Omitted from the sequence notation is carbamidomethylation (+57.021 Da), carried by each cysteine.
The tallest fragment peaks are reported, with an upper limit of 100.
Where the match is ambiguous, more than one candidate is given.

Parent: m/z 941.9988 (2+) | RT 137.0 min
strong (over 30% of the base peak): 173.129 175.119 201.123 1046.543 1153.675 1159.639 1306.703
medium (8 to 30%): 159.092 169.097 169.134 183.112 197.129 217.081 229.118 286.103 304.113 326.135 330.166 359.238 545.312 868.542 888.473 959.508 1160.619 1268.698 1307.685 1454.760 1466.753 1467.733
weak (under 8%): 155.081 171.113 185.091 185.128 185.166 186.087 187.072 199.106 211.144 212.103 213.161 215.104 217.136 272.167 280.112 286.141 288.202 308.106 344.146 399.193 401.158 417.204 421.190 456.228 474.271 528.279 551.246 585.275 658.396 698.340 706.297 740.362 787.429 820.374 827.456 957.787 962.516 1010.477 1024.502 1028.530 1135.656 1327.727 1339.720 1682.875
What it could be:
- TVEVDADPSTPLLWALR - 99%
Modifications: none
Mass error: -0.3 ppm
Bonds covered: 11 of 16
From protein: Isoquinoline 1-oxidoreductase subunit alpha (iorA, Q1LQU6)
Position in protein: 10-26
Protein's organism: Cupriavidus metallidurans
Residues whose order the peaks leave open: T1-V2, D5-A6, P8-T10, P11-L12
Peak labels:
  1153.675 y10
  201.123 b2
  173.129 a2
  175.119 y1
  330.166 b3
  359.238 y3
  868.542 y7
  1454.760 y13
  1268.698 y11
  159.092 immonium W
  326.135 int(EVD-H2O)
  545.312 y4
  183.112 b2-H2O
  229.118 int(VE)
  658.396 y5
  211.144 int(PL)
  187.072 int(DA)
  1135.656 y10-H2O
  185.091 int(PS)
  1682.875 y15
  286.141 int(VDA)
  288.202 y2
  344.146 int(EVD)
  171.113 int(TP-CO)
  215.104 int(VD)
  185.128 int(AL)
  199.106 int(TP)
Apparently also in the isolation window: SESLCFLSATELADAIR, charge 2, m/z 941.96; its peaks: b2 217.081, b3 304.113, y7 787.429, y8 888.473, y9 959.508, y10 1046.543, y12 1306.703

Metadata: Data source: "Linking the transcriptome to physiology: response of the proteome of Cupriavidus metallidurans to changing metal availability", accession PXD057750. The sample originates from Cupriavidus metallidurans CH34. The sample: medium: Tris-buffered mineral salt medium with sodium gluconate. Cleavage enzyme: trypsin. Which instrument and fragmentation? Orbitrap Exploris 480 and HCD.